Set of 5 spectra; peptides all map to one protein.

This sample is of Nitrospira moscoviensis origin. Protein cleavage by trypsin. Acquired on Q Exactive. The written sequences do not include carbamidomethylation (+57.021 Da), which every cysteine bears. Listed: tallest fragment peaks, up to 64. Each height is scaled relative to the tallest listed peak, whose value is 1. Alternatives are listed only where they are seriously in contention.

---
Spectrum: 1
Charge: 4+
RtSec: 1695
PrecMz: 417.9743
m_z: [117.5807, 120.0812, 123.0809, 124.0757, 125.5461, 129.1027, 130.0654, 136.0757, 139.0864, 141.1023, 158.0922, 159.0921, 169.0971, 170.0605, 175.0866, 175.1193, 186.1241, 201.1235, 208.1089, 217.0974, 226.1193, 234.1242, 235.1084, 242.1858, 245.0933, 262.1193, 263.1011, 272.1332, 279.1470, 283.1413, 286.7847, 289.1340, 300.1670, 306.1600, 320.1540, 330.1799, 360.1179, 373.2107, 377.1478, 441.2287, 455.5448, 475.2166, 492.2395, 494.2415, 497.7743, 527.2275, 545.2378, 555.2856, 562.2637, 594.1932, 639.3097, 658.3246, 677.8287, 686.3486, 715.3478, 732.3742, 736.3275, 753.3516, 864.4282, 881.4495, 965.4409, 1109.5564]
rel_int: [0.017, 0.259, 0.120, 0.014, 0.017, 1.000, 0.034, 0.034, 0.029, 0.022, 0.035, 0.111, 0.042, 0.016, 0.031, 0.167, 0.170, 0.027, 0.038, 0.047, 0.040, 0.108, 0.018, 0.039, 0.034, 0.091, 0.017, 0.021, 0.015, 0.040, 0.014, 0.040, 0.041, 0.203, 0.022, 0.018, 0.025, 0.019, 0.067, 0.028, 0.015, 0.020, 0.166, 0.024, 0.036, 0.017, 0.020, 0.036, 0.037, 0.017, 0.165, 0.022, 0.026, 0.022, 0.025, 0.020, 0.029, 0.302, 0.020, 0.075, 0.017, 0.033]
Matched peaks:
y1 +R 175.1193
y2 +M 306.1600
y3 +W 492.2395
y4 +F 639.3097
y4^2 320.1540
y5 +N 753.3516
y6 +K 881.4495
y6^2 441.2287
y7^2 +L 497.7743
y8 +D 1109.5564
y8^2 555.2856
y1-NH3 158.0922
y2-NH3 289.1340
y3-NH3 475.2166
y5-NH3 736.3275
y6-NH3 864.4282
b3-H2O^2 141.1023
b6-NH3 658.3246
internal GK 186.1241
internal NF-CO 234.1242
internal FD-CO 235.1084
internal LK 242.1858
internal NF 262.1193
internal FD 263.1011
internal GKN 300.1670
internal NFD 377.1478
immonium F 120.0812
immonium W 159.0921
Best hit: IGKNFDLKNFWMR - 99%

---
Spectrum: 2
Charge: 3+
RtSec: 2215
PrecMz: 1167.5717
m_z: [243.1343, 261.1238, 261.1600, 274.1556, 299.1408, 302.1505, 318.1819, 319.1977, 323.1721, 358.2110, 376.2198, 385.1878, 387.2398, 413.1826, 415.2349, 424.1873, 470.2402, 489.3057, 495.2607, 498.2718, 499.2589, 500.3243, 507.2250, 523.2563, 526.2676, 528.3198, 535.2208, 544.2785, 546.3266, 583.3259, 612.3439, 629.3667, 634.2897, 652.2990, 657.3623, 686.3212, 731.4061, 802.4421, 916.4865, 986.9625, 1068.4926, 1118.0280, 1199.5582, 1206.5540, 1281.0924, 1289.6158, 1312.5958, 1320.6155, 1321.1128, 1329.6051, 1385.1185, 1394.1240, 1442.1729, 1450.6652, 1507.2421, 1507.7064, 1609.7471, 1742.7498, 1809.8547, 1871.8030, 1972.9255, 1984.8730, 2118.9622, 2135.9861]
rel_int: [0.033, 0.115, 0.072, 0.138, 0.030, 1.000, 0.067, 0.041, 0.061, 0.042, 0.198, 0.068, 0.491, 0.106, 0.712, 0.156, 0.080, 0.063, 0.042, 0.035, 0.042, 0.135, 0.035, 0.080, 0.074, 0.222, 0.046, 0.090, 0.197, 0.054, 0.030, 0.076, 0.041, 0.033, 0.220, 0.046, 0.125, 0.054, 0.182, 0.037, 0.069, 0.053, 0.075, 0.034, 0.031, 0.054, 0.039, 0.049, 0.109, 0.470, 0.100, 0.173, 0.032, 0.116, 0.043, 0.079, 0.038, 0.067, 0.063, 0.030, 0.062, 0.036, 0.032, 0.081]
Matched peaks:
y3 +TAK 319.1977
y4 +G 376.2198
y5 +L 489.3057
y6 +G 546.3266
y8 +GQ 731.4061
y9 +A 802.4421
y10 +N 916.4865
y14 1289.6158
y18 1809.8547
y19 +Y 1972.9255
y19^2 986.9625
y20 +Y 2135.9861
y20^2 1068.4926
y21^2 +V 1118.0280
y22^2 +Y 1199.5582
y23^2 +Y 1281.0924
y24^2 +P 1329.6051
y25^2 +E 1394.1240
y26^2 +I 1450.6652
y4-H2O 358.2110
y6-H2O 528.3198
y7-NH3 657.3623
y20-NH3 2118.9622
y24-H2O^2 1320.6155
y24-NH3^2 1321.1128
y25-H2O^2 1385.1185
y26-NH3^2 1442.1729
b4-H2O 323.1721
b5-H2O 470.2402
b6-H2O 583.3259
internal IE 243.1343
internal PY 261.1238
internal FL 261.1600
internal PGF 302.1505
internal GFL 318.1819
internal PGFL 415.2349
internal PYY 424.1873
internal PYYV 523.2563
internal PYYVY 686.3212
Best hit: SVPGFLIEPYYVYYSNRYGSNDNAGQGLGTAK - 99%

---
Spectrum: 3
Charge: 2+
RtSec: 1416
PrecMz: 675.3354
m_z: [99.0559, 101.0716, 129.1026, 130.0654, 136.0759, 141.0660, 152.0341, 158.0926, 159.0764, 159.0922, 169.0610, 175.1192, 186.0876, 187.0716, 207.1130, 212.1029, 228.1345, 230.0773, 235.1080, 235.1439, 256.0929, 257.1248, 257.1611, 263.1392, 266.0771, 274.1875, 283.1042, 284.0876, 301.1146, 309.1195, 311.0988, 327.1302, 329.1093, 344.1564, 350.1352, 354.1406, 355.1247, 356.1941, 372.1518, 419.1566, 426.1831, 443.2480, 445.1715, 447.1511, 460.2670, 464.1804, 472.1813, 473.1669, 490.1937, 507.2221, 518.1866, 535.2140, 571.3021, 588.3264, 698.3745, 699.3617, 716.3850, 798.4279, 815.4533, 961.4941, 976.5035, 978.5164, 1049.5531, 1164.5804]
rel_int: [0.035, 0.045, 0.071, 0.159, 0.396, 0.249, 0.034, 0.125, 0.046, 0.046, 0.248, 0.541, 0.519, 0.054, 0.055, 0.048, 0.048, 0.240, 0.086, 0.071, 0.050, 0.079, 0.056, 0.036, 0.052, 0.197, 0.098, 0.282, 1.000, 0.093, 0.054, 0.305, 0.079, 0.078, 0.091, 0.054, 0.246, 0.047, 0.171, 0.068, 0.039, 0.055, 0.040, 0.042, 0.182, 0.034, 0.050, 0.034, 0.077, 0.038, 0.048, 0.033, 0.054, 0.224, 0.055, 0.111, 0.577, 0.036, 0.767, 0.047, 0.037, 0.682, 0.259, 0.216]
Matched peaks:
y1 +R 175.1192
y2 +V 274.1875
y3 +W 460.2670
y4 +Q 588.3264
y5 +Q 716.3850
y6 +V 815.4533
y7 +Y 978.5164
y8 +A 1049.5531
y9 +D 1164.5804
b2 +AN 186.0876
b3 +D 301.1146
b4 +A 372.1518
b5 +Y 535.2140
y2-NH3 257.1611
y4-NH3 571.3021
y5-NH3 699.3617
y6-NH3 798.4279
y7-NH3 961.4941
b2-NH3 169.0610
b3-H2O 283.1042
b3-NH3 284.0876
b4-H2O 354.1406
b4-NH3 355.1247
b5-NH3 518.1866
a2 158.0926
a4 344.1564
a5 507.2221
internal DA-CO 159.0764
internal DA 187.0716
internal AY-CO 207.1130
internal VQ 228.1345
internal ND 230.0773
internal AY 235.1080
internal YV-CO 235.1439
internal QQ 257.1248
internal YV 263.1392
internal DAY 350.1352
internal VQQ 356.1941
internal NDAY 464.1804
immonium Q 101.0716
immonium Y 136.0759
immonium W 159.0922
Best hit: ANDAYVQQWVR - 99%

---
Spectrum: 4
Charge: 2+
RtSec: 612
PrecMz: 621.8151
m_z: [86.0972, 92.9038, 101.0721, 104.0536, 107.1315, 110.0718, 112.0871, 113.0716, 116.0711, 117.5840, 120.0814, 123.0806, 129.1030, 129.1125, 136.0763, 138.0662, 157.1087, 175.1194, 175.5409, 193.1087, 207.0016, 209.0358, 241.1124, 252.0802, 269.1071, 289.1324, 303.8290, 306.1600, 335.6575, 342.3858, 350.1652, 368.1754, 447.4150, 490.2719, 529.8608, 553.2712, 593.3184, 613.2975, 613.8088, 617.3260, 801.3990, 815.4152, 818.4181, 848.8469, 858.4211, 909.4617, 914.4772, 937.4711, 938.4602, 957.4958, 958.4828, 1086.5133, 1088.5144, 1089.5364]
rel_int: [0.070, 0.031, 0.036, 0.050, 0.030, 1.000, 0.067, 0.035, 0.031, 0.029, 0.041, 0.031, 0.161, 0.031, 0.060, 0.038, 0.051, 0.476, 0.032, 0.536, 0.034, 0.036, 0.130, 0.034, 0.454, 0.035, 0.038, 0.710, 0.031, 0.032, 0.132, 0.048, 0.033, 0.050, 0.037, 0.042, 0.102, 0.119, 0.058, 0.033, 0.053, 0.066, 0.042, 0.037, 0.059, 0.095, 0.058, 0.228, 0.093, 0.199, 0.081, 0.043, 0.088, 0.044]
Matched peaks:
y1 +R 175.1194
y2 +M 306.1600
b2 +HM 269.1071
b3 +V 368.1754
b8 937.4711
y1-H2O 157.1087
y2-NH3 289.1324
y6-NH3 801.3990
y7-NH3 858.4211
y8-NH3 957.4958
b3-H2O 350.1652
a2 241.1124
prec-NH3^2 613.2975
immonium L/I 86.0972
immonium M 104.0536
immonium H 110.0718
immonium R-NH3 112.0871
immonium R 129.1125
Best hit: HMVGNRIEMR - 99%

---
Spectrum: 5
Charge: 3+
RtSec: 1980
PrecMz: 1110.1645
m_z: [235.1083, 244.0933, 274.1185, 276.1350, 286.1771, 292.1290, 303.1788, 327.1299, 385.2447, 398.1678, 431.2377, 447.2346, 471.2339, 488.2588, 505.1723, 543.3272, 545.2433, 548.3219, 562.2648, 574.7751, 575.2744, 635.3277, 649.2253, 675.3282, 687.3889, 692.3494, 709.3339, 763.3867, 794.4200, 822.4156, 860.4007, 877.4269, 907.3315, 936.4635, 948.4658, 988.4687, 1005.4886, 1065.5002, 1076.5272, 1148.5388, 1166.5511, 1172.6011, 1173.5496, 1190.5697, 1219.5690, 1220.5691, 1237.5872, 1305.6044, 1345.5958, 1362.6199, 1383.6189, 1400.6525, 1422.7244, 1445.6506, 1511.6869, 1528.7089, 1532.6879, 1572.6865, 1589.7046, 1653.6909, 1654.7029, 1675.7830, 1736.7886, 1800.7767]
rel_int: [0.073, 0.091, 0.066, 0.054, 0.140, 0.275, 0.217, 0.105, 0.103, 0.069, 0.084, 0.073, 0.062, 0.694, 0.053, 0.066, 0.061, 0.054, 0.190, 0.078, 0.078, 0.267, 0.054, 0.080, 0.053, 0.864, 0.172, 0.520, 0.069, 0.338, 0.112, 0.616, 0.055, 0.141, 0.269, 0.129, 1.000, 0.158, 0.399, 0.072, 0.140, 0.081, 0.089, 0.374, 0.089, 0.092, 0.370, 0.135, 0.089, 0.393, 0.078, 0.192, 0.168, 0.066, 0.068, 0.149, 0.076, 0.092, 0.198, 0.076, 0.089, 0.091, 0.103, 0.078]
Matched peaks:
y2 +QR 303.1788
y3 +Q 431.2377
y4 +G 488.2588
y5 +F 635.3277
y6 +G 692.3494
y7 +A 763.3867
y8 +N 877.4269
y9 +A 948.4658
y10 +G 1005.4886
y11 +A 1076.5272
y12 +N 1190.5697
y13 +D 1305.6044
y14 +G 1362.6199
y18 1800.7767
b4 447.2346
b5 +D 562.2648
b6 +F 709.3339
b7 +I 822.4156
b8 +N 936.4635
b9 +E 1065.5002
b10 +T 1166.5511
b11 +A 1237.5872
b12 +Y 1400.6525
b13 +Q 1528.7089
b14 +F 1675.7830
y4-NH3 471.2339
y6-NH3 675.3282
y8-NH3 860.4007
y10-NH3 988.4687
y12-NH3 1173.5496
y14-NH3 1345.5958
y15-CH4SO 1445.6506
y16-CH4SO 1532.6879
y17-CH4SO 1589.7046
y18-CH4SO 1736.7886
b10-H2O 1148.5388
b10-H2O^2 574.7751
b11-H2O 1219.5690
b11-NH3 1220.5691
b12-NH3 1383.6189
b13-NH3 1511.6869
a7 794.4200
internal AY 235.1083
internal NE 244.0933
internal QF 276.1350
internal YQ 292.1290
b10-H2O^2+i 575.2744
Best hit: KGNFDFINETAYQFGSM(ox)GDNAGANAGFGQQR - 99%

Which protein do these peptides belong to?
Alginate export domain-containing protein (NITMOv2_4425, A0A0K2GIM6).

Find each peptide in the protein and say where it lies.
IGKNFDLKNFWMR (68-80), ANDAYVQQWVR (122-132), SVPGFLIEPYYVYYSNRYGSNDNAGQGLGTAK (306-337), HMVGNRIEMR (344-353), KGNFDFINETAYQFGSMGDNAGANAGFGQQR (354-384).

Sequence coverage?
97 of 568 residues, which is 17%.